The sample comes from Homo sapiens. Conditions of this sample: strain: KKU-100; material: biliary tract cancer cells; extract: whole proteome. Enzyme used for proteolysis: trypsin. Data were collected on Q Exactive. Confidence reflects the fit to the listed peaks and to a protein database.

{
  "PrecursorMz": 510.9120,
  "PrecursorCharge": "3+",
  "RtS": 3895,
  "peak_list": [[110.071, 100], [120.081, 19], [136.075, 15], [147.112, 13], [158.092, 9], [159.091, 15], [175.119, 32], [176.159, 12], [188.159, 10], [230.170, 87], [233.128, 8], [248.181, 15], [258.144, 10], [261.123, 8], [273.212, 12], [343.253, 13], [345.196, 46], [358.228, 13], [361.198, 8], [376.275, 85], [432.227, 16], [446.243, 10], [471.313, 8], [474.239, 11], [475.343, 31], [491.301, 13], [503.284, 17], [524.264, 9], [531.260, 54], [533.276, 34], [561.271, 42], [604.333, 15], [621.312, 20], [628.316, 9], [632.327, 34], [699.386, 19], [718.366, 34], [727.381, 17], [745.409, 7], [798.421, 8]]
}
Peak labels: y(1) +R = 175.119, y(2) +W = 361.198, y(3) +Y = 524.264, y(4) +P = 621.312, y(5) +P = 718.366, b(1) +(+229.16)-N(+0.98) = 345.196, b(2) +S = 432.227, b(3) +E = 561.271, y(1)-17 = 158.092, a(3) = 533.276, internal PY-28 = 233.128, internal PY = 261.123, imm(H) = 110.071, imm(Y) = 136.075, imm(W) = 159.091, intact tag = 230.170
Sequences that fit:
1) (+229.16)-N(+0.98)SEHDPPYWR (very high, 99%)
Calculated mass: 1529.7102 Da
Precursor mass error: +2.6 ppm
Intensity explained: 52%
Bond coverage: 8 of 9
Protein match: Mannosyl-oligosaccharide glucosidase (MOGS, Q13724)
Residues: 742-751
Protein's organism: Homo sapiens
Measured neutral mass: 1529.714 Da
Residues the ladder does not order: H4-D5